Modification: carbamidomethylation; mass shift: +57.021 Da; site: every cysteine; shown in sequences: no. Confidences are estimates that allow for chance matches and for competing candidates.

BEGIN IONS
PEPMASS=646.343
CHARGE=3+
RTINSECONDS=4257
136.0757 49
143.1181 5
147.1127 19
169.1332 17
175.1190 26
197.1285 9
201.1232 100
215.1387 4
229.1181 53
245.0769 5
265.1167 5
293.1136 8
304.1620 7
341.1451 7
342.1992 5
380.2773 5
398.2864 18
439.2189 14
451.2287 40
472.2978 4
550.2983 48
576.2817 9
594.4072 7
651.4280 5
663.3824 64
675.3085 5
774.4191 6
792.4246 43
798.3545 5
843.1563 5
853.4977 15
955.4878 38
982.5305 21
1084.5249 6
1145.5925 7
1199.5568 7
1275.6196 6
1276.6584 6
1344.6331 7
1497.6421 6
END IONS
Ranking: {"RKLPVGSDEYELVFER": "99%"}
Elemental formula: C87H137N23O27
Calculated monoisotopic mass: 1936.0054 Da
Share of listed intensity explained: 62%
Neutral mass: 1936.007 Da
Residues the ladder does not order: R1-L3, P4-V5
Annotated peaks:
- imm(Y), 136.08
- internal PV-28, 169.13
- y1, 175.12
- internal PV, 197.13
- internal DE, 245.08
- internal EY-28, 265.12
- internal EY, 293.11
- y2, 304.16
- internal ELV, 342.20
- b3-18, 380.28
- b3, 398.29
- y3, 451.23
- y4, 550.30
- b5, 594.41
- b6, 651.43
- y5, 663.38
- y6-18, 774.42
- y6, 792.42
- y7, 955.49
- b9, 982.53
- y8, 1084.52
- b10, 1145.59
- y9, 1199.56

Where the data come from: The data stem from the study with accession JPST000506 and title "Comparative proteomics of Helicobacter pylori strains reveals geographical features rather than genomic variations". Experimental condition: organism: Helicobacter pylori. The digest was prepared with trypsin.